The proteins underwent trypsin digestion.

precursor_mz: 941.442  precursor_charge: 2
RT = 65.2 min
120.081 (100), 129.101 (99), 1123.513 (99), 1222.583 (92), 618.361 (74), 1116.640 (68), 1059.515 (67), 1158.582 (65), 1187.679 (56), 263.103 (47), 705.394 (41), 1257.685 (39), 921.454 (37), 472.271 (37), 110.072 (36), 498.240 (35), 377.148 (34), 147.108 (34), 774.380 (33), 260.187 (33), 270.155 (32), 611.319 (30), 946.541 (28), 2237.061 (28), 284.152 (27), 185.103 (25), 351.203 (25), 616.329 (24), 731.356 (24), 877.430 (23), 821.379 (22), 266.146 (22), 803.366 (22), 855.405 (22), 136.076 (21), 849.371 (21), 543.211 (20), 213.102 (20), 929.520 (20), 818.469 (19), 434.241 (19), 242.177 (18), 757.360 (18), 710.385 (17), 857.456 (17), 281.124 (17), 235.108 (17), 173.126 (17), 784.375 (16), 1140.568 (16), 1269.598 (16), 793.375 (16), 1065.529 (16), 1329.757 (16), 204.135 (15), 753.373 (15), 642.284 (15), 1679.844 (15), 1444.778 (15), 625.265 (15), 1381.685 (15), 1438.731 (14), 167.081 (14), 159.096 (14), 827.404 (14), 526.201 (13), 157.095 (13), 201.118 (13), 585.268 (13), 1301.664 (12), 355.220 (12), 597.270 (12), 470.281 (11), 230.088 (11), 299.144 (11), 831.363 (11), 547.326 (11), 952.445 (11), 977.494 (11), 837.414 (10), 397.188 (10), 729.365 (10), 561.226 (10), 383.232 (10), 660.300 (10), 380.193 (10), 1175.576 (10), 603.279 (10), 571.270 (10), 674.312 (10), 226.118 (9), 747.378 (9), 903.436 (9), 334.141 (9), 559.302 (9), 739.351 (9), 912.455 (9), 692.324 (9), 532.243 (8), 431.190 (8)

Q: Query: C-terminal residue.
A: Lysine, i.e. K.

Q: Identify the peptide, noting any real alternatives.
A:
1. FDNPSVVSDFYLM(+15.99)FGK | 0.99

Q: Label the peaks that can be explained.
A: imm(F) 120.081; y(1)-H2O+ 129.101; imm(Y) 136.076; y(2)+ 204.135; a(2)+ 235.108; b(2)+ 263.103; y(3)+ 351.203; b(3)+ 377.148; internal PSVV 383.232; y(4)-CH4SO+ 434.241; y(4)+ 498.240; y(5)-CH4SO+ 547.326; b(5)+ 561.226; y(10)-NH3++ 603.279; y(5)+ 611.319; b(6)-H2O+ 642.284; b(6)+ 660.300; y(6)-CH4SO+ 710.385; y(13)++ 753.373; y(6)-NH3+ 757.360; y(6)+ 774.380; y(7)-CH4SO+ 857.456; y(7)+ 921.454; y(9)-CH4SO+ 1059.515; y(9)+ 1123.513; y(10)-CH4SO+ 1158.582; y(10)+ 1222.583

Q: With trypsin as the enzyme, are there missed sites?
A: No missed cleavages.

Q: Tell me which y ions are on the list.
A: y2, y3, y4, y5, y6, y7, y9, y10 and y13.